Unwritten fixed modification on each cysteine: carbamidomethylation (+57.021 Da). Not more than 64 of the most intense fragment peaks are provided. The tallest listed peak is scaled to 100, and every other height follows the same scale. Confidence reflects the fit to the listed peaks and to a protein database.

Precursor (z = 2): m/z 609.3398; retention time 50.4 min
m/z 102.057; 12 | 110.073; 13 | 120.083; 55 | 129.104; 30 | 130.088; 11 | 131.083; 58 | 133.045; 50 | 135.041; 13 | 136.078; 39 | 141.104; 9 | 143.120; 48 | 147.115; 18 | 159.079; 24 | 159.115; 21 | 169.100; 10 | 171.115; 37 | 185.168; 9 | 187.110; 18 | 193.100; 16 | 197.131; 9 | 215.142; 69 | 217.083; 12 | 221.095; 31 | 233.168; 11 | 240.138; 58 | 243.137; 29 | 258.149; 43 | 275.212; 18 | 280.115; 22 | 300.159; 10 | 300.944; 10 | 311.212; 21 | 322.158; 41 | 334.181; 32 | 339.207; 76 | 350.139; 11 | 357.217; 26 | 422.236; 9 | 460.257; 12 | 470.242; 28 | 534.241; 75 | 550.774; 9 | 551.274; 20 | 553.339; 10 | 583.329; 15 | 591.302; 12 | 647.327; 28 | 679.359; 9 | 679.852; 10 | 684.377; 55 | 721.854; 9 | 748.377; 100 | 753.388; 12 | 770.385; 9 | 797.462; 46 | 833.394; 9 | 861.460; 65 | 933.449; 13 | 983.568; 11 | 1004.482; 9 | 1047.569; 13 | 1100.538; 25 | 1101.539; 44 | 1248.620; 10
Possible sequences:
1. GISVITLPDM(+15.99)R	confident
Modifications: oxidation on M10 | Chemical formula: C52H92N14O17S | Error: +13.5 ppm | Bonds covered: 7 of 10 | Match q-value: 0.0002 | Taxon: Carnobacterium divergens | Residues the ladder does not order: G1-I2, P8-D9, M10-R11
Peaks accounted for: 322.158 = y2 +M(+15.99)R; 534.241 = y4 +PD; 647.327 = y5 +L; 748.377 = y6 +T; 861.460 = y7 +I; 1047.569 = y9 +SV; 171.115 = b2 +GI; 258.149 = b3 +S; 357.217 = b4 +V; 470.242 = y4-64; 583.329 = y5-64; 684.377 = y6-64; 797.462 = y7-64; 983.568 = y9-64; 240.138 = b3-18; 339.207 = b4-18; 553.339 = b6-18; 143.120 = a2

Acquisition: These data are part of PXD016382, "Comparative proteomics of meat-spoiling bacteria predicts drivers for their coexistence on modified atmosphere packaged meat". Recorded for this sample: material: bacterial cells; medium: meat simulation medium; time: exponential growth phase. Proteins were subjected to digestion with trypsin. Acquired on Q Exactive HF-X with HCD.